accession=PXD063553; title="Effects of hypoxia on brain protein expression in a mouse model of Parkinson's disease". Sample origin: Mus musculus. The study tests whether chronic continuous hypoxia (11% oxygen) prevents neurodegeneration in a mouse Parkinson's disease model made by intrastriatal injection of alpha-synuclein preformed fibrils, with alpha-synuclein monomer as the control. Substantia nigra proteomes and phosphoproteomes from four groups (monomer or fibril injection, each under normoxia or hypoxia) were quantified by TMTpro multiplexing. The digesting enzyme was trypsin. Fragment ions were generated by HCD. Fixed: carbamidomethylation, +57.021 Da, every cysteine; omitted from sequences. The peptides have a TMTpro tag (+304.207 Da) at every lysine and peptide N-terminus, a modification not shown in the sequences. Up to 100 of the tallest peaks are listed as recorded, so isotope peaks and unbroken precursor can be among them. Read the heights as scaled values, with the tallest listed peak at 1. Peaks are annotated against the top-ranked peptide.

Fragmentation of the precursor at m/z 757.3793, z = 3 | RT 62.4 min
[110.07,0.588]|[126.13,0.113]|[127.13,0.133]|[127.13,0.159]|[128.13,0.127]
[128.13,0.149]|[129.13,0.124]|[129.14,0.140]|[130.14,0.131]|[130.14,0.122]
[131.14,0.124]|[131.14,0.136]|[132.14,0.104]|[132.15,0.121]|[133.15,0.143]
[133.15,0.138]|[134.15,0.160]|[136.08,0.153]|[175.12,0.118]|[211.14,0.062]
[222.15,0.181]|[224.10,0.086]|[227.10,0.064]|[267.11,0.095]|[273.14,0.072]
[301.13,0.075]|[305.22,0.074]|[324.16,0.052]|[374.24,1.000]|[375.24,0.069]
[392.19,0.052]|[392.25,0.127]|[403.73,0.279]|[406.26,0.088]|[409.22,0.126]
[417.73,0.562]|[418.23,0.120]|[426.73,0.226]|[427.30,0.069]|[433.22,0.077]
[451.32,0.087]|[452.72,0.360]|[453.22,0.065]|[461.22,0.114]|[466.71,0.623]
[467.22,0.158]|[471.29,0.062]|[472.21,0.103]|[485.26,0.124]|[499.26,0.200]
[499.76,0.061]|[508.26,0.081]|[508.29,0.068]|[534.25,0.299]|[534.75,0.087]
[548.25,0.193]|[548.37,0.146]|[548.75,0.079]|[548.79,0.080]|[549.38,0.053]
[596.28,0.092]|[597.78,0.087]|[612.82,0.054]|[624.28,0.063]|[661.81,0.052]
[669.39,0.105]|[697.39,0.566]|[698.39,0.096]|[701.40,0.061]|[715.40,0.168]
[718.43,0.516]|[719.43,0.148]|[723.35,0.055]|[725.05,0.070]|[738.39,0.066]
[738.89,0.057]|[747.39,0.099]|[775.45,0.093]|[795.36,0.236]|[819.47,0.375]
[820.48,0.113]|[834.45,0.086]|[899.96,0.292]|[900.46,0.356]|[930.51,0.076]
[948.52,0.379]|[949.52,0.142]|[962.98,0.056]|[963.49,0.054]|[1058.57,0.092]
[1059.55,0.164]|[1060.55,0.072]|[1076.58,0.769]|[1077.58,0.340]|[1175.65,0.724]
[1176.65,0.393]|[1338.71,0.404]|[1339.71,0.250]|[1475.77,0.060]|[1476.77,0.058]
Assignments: imm(H) (110.07); reporter (126.13); reporter (127.13); reporter (127.13); reporter (128.13); reporter (128.13); reporter (129.13); reporter (129.14); reporter (130.14); reporter (130.14); reporter (131.14); reporter (131.14); reporter (132.14); reporter (132.15); reporter (133.15); reporter (133.15); reporter (134.15); imm(Y) (136.08); y1 (175.12); internal PL (211.14); internal PE (227.10); internal EH (267.11); internal HY-CO (273.14); internal HY (301.13); intact tag (305.22); internal PPE (324.16); y3-NH3 (392.19); y3 (409.22); b5-H3PO4 2+ (417.73); b5-H3PO4 2+ isotope (418.23); internal PPEH (461.22); b5 2+ (466.71); b5 2+ isotope (467.22); b2-H3PO4 (471.29); b1 (472.21); b6-H3PO4 2+ (499.26); b6-H3PO4 2+ isotope (499.76); y4 (508.29); b6 2+ (548.25); b6 2+ isotope (548.75); b7-H3PO4 2+ (548.79); b7 2+ (597.78); b8-H3PO4 2+ (612.82); internal PPEHY (624.28); b8 2+ (661.81); b4-H3PO4 (697.39); b4-H3PO4 isotope (698.39); y6-NH3 (701.40); y6 (718.43); y6 isotope (719.43); internal PPEHYV (723.35); y12 2+ (738.39); y12 2+ isotope (738.89); b4 (795.36); y7 (819.47); y7 isotope (820.48); b5-H3PO4 (834.45); y15 2+ (899.96); y15 2+ isotope (900.46); y8-H2O (930.51); y8 (948.52); y8 isotope (949.52); y9-H2O (1058.57); y9-NH3 (1059.55); y9-NH3 isotope (1060.55); y9 (1076.58); y9 isotope (1077.58); y10 (1175.65); y10 isotope (1176.65); y11 (1338.71); y11 isotope (1339.71); y12 (1475.77); y12 isotope (1476.77)
Putative peptide: S[+79.9663]PPEHYVQETPLVFSR
Match confidence: 99%
Matched intensity: 76%
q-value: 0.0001
From protein: Adenomatous polyposis coli protein (Apc, Q61315)
Residues: 1370-1385
Taxon: Mus musculus
Observed mass: 2269.116 Da
Residues whose order the peaks leave open: P2-E4, P11-L12, F14-S15